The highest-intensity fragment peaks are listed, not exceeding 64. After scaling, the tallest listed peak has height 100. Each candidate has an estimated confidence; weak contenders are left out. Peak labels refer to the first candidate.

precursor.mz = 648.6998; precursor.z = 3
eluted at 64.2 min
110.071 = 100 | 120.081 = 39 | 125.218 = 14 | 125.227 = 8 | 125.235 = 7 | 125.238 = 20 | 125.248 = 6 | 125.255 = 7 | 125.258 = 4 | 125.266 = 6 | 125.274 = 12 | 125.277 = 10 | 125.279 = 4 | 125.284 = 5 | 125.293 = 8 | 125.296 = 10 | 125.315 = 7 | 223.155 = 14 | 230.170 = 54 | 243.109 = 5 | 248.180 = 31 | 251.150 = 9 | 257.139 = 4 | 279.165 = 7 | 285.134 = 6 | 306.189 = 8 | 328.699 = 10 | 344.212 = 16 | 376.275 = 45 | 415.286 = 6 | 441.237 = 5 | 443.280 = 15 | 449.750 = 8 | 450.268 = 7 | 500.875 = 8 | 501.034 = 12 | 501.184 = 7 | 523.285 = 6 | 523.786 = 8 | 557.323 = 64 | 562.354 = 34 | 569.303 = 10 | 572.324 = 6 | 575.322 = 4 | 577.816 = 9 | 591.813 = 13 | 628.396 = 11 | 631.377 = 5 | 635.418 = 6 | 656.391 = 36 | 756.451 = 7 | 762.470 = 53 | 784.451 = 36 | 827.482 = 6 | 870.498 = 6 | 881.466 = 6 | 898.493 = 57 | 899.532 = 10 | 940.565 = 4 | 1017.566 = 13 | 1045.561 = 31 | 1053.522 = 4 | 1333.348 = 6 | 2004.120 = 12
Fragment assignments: 376.275 -> y1 +K(+229.16) | 562.354 -> y2 +W | 762.470 -> y4 +IS | 899.532 -> y5 +H | 450.268 -> y5^2+ | 344.212 -> b1 +(+229.16)-N | 443.280 -> b2 +V | 557.323 -> b3 +N | 656.391 -> b4 +V | 784.451 -> b5 +Q | 898.493 -> b6 +N | 1045.561 -> b7 +F | 591.813 -> b8^2+ +H | 631.377 -> y3-H2O | 881.466 -> b6-NH3 | 415.286 -> a2 | 628.396 -> a4 | 756.451 -> a5 | 870.498 -> a6 | 1017.566 -> a7 | 223.155 -> int(HI-CO) | 243.109 -> int(QN) | 251.150 -> int(HI) | 257.139 -> int(FH-CO) | 285.134 -> int(FH) | 110.071 -> H immonium | 120.081 -> F immonium | 230.170 -> whole tag
Shortlist:
1. (+229.16)-NVNVQNFHISWK(+229.16)	99%
Modified residues: a TMT 6/10/11-plex tag on the N-terminus and a TMT 6/10/11-plex tag on K12
Error: -0.4 ppm
Explained intensity: 70%
Cleavages seen: 10 of 11
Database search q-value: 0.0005
Measured neutral mass: 1943.078 Da
Order not shown by the fragments: I9-S10

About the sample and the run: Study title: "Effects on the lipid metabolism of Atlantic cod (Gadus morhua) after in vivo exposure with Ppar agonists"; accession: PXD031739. Sample organism: Gadus morhua. Conditions of this sample: material: liver. Cleaved with trypsin. Instrument = Q Exactive; fragmentation = HCD.